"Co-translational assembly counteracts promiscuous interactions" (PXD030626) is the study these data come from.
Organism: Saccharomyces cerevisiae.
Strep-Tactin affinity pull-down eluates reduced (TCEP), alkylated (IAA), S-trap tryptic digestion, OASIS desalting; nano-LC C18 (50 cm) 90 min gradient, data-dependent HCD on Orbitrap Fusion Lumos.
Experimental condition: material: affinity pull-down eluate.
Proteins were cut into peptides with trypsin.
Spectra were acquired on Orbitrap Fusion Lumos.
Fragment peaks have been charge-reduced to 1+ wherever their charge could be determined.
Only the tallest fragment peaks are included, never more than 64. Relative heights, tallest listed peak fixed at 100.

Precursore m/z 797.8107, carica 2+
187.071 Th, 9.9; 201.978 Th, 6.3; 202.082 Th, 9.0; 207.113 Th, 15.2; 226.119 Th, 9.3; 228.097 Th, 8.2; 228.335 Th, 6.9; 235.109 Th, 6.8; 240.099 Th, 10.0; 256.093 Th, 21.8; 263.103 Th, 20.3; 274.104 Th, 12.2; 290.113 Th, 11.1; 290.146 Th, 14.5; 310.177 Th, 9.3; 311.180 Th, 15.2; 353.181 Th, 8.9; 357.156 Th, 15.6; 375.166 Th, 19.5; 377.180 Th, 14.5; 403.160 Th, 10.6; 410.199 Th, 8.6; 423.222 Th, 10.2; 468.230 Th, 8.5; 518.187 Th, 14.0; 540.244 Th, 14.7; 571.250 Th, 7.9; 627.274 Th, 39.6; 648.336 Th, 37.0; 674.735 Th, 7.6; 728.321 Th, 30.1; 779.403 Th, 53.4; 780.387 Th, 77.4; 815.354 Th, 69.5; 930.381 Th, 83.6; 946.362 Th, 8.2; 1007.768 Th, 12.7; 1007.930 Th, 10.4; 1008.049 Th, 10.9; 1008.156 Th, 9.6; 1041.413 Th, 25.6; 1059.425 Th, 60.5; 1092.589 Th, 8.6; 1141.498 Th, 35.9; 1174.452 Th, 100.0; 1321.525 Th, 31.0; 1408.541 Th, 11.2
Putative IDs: {"EGSFDEDSTSYSDR": "near certain, 99%"}
PTMs: none | Chemical formula: C64H91N17O31 | Monoisotopic mass: 1593.6067 Da | Intensity explained: 58% | Bond coverage: 11 of 13 | Source protein: Transcriptional regulatory protein RXT3 (RXT3, Q07458) | Protein's organism: Saccharomyces cerevisiae
Interpreted peaks: y(2) at 290.15, y(3) at 377.18, y(4) at 540.24, y(5) at 627.27, y(6) at 728.32, y(7) at 815.35, y(8) at 930.38, y(9) at 1059.43, y(10) at 1174.45, y(11) at 1321.53, y(12) at 1408.54, b(2) at 187.07, b(3) at 274.10, y(9)-18 at 1041.41, b(3)-18 at 256.09, b(4)-18 at 403.16, b(5)-18 at 518.19, int SF-28 at 207.11, int SF at 235.11, int FD at 263.10